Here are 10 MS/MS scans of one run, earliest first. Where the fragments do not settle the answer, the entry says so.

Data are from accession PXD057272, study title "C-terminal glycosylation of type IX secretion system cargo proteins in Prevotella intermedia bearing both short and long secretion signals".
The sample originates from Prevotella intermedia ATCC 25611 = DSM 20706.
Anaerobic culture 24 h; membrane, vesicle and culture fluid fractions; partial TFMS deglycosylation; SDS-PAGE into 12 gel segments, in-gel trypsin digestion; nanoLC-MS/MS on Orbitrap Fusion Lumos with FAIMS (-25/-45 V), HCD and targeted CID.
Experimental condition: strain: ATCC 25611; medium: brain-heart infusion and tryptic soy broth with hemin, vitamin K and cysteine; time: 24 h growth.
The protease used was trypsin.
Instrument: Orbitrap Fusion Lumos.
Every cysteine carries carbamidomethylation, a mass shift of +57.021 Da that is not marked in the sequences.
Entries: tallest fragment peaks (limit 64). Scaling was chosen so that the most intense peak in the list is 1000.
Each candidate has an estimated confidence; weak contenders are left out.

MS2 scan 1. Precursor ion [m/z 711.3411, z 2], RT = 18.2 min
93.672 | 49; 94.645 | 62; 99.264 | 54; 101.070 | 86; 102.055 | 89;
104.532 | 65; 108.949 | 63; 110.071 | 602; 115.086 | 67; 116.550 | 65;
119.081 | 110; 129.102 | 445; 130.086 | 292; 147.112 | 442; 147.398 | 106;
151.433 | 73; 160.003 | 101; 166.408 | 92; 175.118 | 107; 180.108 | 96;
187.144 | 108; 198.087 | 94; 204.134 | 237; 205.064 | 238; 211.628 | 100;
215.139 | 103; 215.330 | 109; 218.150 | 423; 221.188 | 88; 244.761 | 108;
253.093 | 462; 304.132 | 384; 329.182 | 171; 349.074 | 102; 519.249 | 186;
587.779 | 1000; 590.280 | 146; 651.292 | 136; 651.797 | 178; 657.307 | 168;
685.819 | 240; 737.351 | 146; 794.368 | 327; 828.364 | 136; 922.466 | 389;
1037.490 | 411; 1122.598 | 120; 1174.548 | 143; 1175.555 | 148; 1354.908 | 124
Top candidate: no reliable match

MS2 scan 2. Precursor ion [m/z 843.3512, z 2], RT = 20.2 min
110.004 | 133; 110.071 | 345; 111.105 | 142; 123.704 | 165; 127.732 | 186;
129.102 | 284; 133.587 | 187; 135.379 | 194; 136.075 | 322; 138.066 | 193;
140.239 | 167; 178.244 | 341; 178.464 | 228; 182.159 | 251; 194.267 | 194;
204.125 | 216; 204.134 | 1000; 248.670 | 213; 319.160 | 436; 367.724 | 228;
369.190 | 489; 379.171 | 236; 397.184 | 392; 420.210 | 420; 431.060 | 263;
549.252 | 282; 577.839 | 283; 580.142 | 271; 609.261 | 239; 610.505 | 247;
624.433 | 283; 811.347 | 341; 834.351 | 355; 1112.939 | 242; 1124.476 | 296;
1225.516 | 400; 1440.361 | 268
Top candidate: no peptide assigned

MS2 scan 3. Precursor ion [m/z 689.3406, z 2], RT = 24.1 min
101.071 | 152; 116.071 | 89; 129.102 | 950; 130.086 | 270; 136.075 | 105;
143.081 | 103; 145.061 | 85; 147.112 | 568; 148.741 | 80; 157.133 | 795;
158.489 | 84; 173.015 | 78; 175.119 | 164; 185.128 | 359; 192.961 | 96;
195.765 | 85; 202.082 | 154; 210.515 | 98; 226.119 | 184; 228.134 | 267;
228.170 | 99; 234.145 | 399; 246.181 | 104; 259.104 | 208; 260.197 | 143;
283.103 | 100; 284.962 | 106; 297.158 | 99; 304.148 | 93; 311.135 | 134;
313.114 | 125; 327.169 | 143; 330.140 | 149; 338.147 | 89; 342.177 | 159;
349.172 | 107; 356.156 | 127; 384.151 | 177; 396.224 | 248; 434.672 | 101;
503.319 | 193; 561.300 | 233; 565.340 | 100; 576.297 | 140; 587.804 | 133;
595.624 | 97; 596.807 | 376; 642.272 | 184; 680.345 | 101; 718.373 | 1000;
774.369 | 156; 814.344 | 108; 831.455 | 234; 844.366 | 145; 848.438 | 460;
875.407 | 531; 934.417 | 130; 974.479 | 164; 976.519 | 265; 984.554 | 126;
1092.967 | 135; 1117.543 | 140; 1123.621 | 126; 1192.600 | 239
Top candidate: no reliable match

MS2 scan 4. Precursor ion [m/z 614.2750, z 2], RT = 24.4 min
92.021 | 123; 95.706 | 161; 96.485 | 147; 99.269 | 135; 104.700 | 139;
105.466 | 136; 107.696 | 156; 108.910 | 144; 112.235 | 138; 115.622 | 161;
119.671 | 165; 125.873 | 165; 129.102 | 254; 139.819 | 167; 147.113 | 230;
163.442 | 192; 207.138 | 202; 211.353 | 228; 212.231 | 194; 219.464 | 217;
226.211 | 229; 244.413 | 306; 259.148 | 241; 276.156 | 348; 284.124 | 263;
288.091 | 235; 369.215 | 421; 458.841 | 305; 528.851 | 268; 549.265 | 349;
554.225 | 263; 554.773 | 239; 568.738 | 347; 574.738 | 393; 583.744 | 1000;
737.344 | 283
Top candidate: unidentified

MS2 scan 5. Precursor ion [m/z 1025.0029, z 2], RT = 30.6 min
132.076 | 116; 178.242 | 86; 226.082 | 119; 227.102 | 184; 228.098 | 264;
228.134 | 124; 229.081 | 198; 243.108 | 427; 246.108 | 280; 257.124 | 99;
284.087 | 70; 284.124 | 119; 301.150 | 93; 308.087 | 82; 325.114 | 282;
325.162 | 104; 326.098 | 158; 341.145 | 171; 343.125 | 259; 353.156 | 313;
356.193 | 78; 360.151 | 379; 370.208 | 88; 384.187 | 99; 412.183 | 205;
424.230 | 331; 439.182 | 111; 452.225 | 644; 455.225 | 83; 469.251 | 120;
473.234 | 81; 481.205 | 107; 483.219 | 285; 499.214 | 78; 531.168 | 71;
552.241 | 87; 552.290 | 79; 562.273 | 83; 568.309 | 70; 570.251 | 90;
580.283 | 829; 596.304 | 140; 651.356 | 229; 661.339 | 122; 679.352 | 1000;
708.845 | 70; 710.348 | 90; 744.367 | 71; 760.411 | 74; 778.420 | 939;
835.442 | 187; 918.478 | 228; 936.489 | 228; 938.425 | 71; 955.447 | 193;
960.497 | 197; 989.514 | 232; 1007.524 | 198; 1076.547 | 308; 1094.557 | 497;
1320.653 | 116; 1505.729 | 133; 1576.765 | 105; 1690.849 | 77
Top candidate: no confident match

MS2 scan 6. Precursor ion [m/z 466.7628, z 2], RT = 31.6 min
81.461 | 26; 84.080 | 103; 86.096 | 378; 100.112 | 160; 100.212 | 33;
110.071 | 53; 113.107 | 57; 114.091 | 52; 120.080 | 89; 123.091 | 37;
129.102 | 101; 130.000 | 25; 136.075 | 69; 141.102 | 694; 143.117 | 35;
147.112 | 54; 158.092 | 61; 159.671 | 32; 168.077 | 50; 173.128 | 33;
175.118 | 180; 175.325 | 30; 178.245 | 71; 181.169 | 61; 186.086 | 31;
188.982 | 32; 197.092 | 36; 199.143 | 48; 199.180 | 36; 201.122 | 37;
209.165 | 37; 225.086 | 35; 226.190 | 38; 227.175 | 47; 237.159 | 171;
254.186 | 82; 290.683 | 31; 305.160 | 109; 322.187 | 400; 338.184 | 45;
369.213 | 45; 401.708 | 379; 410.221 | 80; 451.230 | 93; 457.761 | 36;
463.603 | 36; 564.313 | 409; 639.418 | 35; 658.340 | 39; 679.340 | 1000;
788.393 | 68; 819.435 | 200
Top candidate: LSPAFIER - unlikely
Fragment annotation:
81.461 | 26 n/a; 84.080 | 103 n/a; 86.096 | 378 imm. L/I; 100.112 | 160 n/a; 100.212 | 33 n/a;
110.071 | 53 n/a; 113.107 | 57 n/a; 114.091 | 52 n/a; 120.080 | 89 imm. F; 123.091 | 37 n/a;
129.102 | 101 n/a; 130.000 | 25 n/a; 136.075 | 69 n/a; 141.102 | 694 n/a; 143.117 | 35 n/a;
147.112 | 54 n/a; 158.092 | 61 y1-NH3; 159.671 | 32 n/a; 168.077 | 50 n/a; 173.128 | 33 a2;
175.118 | 180 y1; 175.325 | 30 n/a; 178.245 | 71 n/a; 181.169 | 61 n/a; 186.086 | 31 n/a;
188.982 | 32 n/a; 197.092 | 36 n/a; 199.143 | 48 n/a; 199.180 | 36 n/a; 201.122 | 37 b2;
209.165 | 37 n/a; 225.086 | 35 n/a; 226.190 | 38 n/a; 227.175 | 47 n/a; 237.159 | 171 n/a;
254.186 | 82 n/a; 290.683 | 31 n/a; 305.160 | 109 n/a; 322.187 | 400 n/a; 338.184 | 45 n/a;
369.213 | 45 b4; 401.708 | 379 y7-NH3^2; 410.221 | 80 y7^2; 451.230 | 93 n/a; 457.761 | 36 p-H2O^2;
463.603 | 36 n/a; 564.313 | 409 y4; 639.418 | 35 n/a; 658.340 | 39 n/a; 679.340 | 1000 n/a;
788.393 | 68 n/a; 819.435 | 200 y7

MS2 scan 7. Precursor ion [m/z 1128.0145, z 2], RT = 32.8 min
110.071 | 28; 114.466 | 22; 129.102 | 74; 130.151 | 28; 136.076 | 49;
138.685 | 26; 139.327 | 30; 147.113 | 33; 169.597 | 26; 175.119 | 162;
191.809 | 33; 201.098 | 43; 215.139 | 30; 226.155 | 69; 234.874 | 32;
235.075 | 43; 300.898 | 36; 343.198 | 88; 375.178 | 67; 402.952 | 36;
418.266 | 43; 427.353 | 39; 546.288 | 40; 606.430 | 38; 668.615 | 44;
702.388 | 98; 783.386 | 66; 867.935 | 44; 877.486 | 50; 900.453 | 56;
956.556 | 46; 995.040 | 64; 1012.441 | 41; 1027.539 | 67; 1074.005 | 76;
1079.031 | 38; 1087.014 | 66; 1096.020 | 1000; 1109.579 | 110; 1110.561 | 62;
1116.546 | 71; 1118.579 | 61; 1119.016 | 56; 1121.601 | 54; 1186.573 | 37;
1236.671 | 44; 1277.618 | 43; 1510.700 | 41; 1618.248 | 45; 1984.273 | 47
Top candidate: no reliable match

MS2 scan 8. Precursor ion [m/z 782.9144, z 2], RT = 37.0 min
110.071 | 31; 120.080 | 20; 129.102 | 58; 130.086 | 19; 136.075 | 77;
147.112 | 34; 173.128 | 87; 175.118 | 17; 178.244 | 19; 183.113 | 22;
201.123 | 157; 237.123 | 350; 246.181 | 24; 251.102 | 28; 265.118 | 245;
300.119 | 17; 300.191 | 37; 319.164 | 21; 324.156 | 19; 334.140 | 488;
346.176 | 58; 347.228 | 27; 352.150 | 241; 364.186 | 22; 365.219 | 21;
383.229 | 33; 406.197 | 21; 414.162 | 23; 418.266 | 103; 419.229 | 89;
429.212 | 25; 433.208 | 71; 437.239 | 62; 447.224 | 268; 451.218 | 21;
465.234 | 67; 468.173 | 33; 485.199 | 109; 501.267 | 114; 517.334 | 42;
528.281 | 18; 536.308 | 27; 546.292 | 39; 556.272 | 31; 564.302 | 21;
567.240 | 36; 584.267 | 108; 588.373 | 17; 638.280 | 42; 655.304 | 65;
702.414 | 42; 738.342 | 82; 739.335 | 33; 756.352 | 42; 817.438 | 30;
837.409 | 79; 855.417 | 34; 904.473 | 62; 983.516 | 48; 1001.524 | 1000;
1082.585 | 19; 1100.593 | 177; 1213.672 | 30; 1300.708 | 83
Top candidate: unknown

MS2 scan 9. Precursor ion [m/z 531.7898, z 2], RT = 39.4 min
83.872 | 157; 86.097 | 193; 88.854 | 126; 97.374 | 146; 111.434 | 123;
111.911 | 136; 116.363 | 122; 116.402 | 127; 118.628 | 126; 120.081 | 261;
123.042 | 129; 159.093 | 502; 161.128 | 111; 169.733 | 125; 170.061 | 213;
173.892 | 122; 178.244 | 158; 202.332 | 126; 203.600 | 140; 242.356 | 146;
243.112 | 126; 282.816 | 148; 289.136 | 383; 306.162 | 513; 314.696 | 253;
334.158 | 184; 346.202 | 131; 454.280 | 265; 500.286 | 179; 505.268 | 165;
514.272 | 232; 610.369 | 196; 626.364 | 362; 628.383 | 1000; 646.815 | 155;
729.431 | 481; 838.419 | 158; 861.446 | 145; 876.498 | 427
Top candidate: no peptide assigned

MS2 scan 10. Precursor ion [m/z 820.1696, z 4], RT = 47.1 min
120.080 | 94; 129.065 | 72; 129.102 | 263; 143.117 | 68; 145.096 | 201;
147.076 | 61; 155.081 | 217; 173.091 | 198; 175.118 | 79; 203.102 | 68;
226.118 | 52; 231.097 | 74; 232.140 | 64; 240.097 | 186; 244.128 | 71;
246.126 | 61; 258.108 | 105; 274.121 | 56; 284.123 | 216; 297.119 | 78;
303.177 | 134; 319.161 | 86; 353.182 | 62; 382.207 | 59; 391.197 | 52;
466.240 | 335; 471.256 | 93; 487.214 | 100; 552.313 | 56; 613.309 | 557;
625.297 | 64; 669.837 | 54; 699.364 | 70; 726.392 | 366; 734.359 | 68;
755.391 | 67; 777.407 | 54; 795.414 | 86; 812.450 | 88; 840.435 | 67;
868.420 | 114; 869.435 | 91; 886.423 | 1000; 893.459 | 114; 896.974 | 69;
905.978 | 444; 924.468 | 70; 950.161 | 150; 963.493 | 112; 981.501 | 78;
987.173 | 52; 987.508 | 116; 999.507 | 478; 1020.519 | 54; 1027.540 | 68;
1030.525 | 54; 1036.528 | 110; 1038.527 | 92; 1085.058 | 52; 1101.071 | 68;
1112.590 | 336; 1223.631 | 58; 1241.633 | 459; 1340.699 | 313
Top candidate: unknown